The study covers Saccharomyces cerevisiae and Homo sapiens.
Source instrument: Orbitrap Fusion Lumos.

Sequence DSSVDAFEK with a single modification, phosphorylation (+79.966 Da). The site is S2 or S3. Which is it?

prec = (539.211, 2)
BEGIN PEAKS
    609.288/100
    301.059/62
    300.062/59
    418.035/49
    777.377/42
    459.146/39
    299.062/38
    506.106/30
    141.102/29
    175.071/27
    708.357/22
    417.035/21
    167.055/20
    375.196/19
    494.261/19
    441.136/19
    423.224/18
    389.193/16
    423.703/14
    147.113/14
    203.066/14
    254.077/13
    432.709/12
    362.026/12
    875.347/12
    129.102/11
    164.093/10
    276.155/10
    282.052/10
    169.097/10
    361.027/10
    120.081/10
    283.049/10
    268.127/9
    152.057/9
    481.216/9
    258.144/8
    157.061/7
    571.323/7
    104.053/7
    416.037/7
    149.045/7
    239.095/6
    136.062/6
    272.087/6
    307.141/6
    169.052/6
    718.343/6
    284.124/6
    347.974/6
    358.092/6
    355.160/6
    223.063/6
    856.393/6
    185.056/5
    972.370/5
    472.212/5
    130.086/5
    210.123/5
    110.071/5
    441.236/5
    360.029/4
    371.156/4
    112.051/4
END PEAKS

Modification at S3 explains b(2) at 203.066 and y(7) at 875.347; modification at S2 does not. Site: S3. Peptide: DSS(+79.97)VDAFEK.

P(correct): 98%
Matched peaks:
120.08 F immonium
129.10 y(1)-18
130.09 y(1)-17
147.11 y(1)
175.07 a(2)
185.06 b(2)-18
203.07 b(2)
258.14 y(2)-18
272.09 b(3)-98
276.16 y(2)
371.16 b(4)-98
389.19 y(7)-98^2
423.22 y(3)
432.71 y(8)-98^2
494.26 y(4)
609.29 y(5)
708.36 y(6)
777.38 y(7)-98
875.35 y(7)